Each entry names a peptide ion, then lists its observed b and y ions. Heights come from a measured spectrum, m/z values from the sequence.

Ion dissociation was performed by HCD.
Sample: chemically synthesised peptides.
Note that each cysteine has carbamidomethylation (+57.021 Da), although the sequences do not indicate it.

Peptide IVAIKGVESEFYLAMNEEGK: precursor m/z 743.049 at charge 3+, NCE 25
[147.113,4] "y1"
[204.134,9] "y2"
[213.160,20] "b2"
[284.197,8] "b3"
[333.177,6] "y3"
[397.281,6] "b4"
[446.216,7] "y8++"
[462.219,4] "y4"
[513.795,9] "b10++"
[525.376,2] "b5"
[527.747,6] "y9++"
[576.262,19] "y5"
[587.329,21] "b11++"
[601.282,5] "y10++"
[668.861,26] "b12++"
[681.466,3] "b7"
[707.303,52] "y6"
[709.319,3] "y12++"
[725.403,9] "b13++"
[760.922,5] "b14++"
[778.340,100] "y7"
[810.508,3] "b8"
[826.442,3] "b15++"
[883.463,2] "b16++"
[891.424,57] "y8"
[897.540,3] "b9"
[915.933,3] "y16++"
[947.985,3] "b17++"
[972.475,4] "y17++"
[1007.993,19] "y18++"
[1026.583,27] "b10"
[1054.487,21] "y9"
[1057.527,4] "y19++"
[1173.651,31] "b11"
[1201.556,6] "y10"
[1336.715,17] "b12"
[1449.799,3] "b13"

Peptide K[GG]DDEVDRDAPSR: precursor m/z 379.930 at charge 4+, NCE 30
[175.119,21] "y1"
[180.106,11] "y3++"
[262.151,9] "y2"
[351.188,32] "y6++"
[358.172,10] "b2"
[359.204,36] "y3"
[408.702,90] "y7++"
[430.241,22] "y4"
[458.236,100] "y8++"
[473.199,15] "b3"
[522.757,41] "y9++"
[545.268,6] "y5"
[580.271,17] "y10++"
[602.242,6] "b4"
[637.784,5] "y11++"

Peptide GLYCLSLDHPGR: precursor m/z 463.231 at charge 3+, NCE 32
[165.100,2] "y3++"
[171.113,26] "b2"
[175.119,14] "y1"
[232.140,7] "y2"
[233.630,12] "y4++"
[291.143,8] "y5++"
[329.193,91] "y3"
[334.176,7] "b3"
[347.685,11] "y6++"
[391.201,45] "y7++"
[447.743,44] "y8++"
[466.252,100] "y4"
[494.207,1] "b4"
[527.759,48] "y9++"
[581.279,39] "y5"
[609.290,20] "y10++"
[694.363,30] "y6"
[781.395,98] "y7"
[894.479,46] "y8"
[1054.510,5] "y9"

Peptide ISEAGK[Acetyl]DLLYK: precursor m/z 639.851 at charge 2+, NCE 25
[147.113,20] "y1"
[201.123,47] "b2"
[310.176,41] "y2"
[330.166,20] "b3"
[401.203,24] "b4"
[423.260,16] "y3"
[439.753,6] "y7++"
[458.225,3] "b5"
[475.271,11] "y8++"
[536.344,11] "y4"
[539.793,34] "y9++"
[583.309,48] "y10++"
[628.330,6] "b6"
[651.371,31] "y5"
[743.357,7] "b7"
[821.477,15] "y6"
[856.441,10] "b8"
[878.498,100] "y7"
[949.535,94] "y8"
[969.525,10] "b9"
[1078.578,70] "y9"
[1132.589,6] "b10"
[1165.610,82] "y10"

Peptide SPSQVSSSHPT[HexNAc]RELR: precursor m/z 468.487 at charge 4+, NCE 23
[175.119,3] "y1"
[185.092,100] "b2"
[272.124,20] "b3"
[288.203,34] "y2"
[400.183,55] "b4"
[499.251,49] "b5"
[556.296,73] "y7++"
[595.303,11] "y14+++"
[599.812,52] "y8++"
[643.328,16] "y9++"
[686.844,30] "y10++"
[736.379,11] "y11++"

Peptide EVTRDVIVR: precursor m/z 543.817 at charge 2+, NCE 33
[175.119,100] "y1"
[229.118,9] "b2"
[274.187,11] "y2"
[350.685,2] "b6++"
[379.238,3] "y6++"
[387.271,13] "y3"
[407.227,2] "b7++"
[429.761,7] "y7++"
[479.296,46] "y8++"
[486.267,7] "b4"
[486.340,52] "y4"
[601.294,31] "b5"
[601.367,27] "y5"
[700.362,24] "b6"
[813.446,48] "b7"
[912.515,46] "b8"

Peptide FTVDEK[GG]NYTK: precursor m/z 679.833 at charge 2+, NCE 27
[147.113,9] "y1"
[248.160,13] "y2"
[249.123,44] "b2"
[348.192,1] "b3"
[411.224,7] "y3"
[448.727,2] "y6++"
[463.219,8] "b4"
[506.241,8] "y7++"
[525.267,17] "y4"
[555.775,40] "y8++"
[592.261,2] "b5"
[606.299,24] "y9++"
[767.405,21] "y5"
[834.399,4] "b6"
[896.447,27] "y6"
[948.442,2] "b7"
[1011.474,100] "y7"
[1110.543,79] "y8"
[1211.590,15] "y9"
[1212.553,8] "b9"

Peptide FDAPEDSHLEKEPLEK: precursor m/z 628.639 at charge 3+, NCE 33
[147.113,9] "y1"
[263.103,100] "b2"
[276.155,12] "y2"
[334.140,12] "b3"
[389.239,2] "y3"
[486.292,31] "y4"
[493.282,2] "y8++"
[561.811,4] "y9++"
[605.327,11] "y10++"
[615.335,4] "y5"
[662.841,10] "y11++"
[727.362,14] "y12++"
[743.430,6] "y6"
[775.888,70] "y13++"
[811.407,34] "y14++"
[868.921,15] "y15++"
[872.472,8] "y7"
[985.556,6] "y8"
[1122.615,2] "y9"
[1209.647,2] "y10"
[1324.674,1] "y11"

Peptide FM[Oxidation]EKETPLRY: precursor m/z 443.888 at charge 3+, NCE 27
[182.081,9] "y1"
[274.663,40] "y4++"
[295.111,8] "b2"
[325.187,3] "y5++"
[338.182,5] "y2"
[341.149,4] "b5++"
[391.673,13] "b6++"
[424.154,4] "b3"
[451.266,19] "y3"
[453.756,5] "y7++"
[518.277,7] "y8++"
[548.319,100] "y4"
[552.249,3] "b4"
[591.795,31] "y9++"
[649.367,12] "y5"
[681.291,6] "b5"
[778.409,8] "y6"
[782.339,5] "b6"
[906.504,1] "y7"

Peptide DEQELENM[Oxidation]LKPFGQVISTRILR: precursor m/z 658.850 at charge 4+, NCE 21
[245.077,31] "b2"
[373.135,15] "b3"
[462.945,9] "y12+++"
[502.178,18] "b4"
[505.644,5] "y13+++"
[543.343,2] "y9++"
[571.854,2] "y10++"
[592.350,2] "y15+++"
[615.262,9] "b5"
[623.785,4] "b10++"
[630.365,27] "y16+++"
[673.379,53] "y17+++"
[693.914,42] "y12++"
[711.073,69] "y18+++"
[744.305,4] "b6"
[754.088,100] "y19+++"
[796.774,69] "y20+++"
[1118.467,4] "b9"

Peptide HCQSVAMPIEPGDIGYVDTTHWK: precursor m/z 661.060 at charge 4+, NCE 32
[147.113,8] "y1"
[257.097,5] "b4++"
[298.097,12] "b2"
[306.632,9] "b5++"
[333.192,13] "y2"
[336.677,1] "y5++"
[342.150,10] "b6++"
[394.190,1] "y6++"
[407.670,2] "b7++"
[426.155,5] "b3"
[443.725,5] "y7++"
[456.197,8] "b8++"
[470.251,11] "y3"
[496.909,5] "y13+++"
[513.187,15] "b4"
[525.256,4] "y8++"
[553.767,6] "y9++"
[571.299,6] "y4"
[609.969,10] "y16+++"
[610.309,15] "y10++"
[612.256,25] "b5"
[667.822,2] "y11++"
[672.346,15] "y5"
[683.293,100] "b6"
[710.351,1] "y19+++"
[739.361,3] "y20+++"
[744.859,54] "y13++"
[768.353,1] "b14++"
[770.349,2] "b21+++"
[787.373,31] "y6"
[809.381,7] "y14++"
[814.333,44] "b7"
[865.923,2] "y15++"
[886.442,23] "y7"
[914.449,21] "y16++"
[1024.470,2] "b9"
[1049.505,8] "y8"
[1106.526,27] "y9"
[1108.538,3] "y20++"
[1153.513,2] "b10"
[1219.611,7] "y10"
[1334.638,2] "y11"
[1391.659,3] "y12"
[1488.712,20] "y13"
[1617.754,2] "y14"

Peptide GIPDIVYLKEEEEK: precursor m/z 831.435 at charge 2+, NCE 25
[147.113,1] "y1"
[171.113,1] "b2"
[276.155,3] "y2"
[496.277,2] "b5"
[534.241,1] "y4"
[595.345,2] "b6"
[640.343,5] "y10++"
[663.283,2] "y5"
[746.383,100] "y12++"
[758.408,1] "b7"
[791.378,3] "y6"
[871.492,1] "b8"
[904.462,3] "y7"
[1067.526,8] "y8"
[1166.594,6] "y9"
[1386.715,1] "b12"
[1491.758,3] "y12"